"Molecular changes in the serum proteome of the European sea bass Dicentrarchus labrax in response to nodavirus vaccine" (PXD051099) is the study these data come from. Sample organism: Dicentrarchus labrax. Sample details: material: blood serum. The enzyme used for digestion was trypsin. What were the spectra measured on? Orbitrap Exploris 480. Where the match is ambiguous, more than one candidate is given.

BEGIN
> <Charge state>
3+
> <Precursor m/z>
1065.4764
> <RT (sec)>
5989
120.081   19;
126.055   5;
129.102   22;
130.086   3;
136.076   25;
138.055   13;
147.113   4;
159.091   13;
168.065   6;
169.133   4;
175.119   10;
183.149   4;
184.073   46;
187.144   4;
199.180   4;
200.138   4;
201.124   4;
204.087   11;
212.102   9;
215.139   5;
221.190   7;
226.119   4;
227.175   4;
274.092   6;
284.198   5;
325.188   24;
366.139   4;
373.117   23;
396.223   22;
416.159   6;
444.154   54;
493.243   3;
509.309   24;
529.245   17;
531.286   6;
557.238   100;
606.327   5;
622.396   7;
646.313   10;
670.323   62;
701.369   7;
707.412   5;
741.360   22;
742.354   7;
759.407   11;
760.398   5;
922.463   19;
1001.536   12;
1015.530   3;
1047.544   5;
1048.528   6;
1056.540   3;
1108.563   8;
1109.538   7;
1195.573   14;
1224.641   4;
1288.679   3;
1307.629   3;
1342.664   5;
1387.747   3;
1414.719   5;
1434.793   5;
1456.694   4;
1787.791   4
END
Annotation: immonium F (120.08), immonium Y (136.08), immonium W (159.09), y1 (175.12), y4 (531.29), y5 (646.31), y6 (759.41), y7 (922.46), y8 (1108.56), y9 (1195.57), y10 (1342.66), y11 (1456.69), y14 (1787.79)
Best match: SGDYM(ox)YALLFMVSDENFSWYLDENIR
Probability correct: 0.45
Could also be: SGDYMYALLFM(ox)VSDENFSWYLDENIR (0.40)
Species: Dicentrarchus labrax
Precursor neutral mass: 3193.407 Da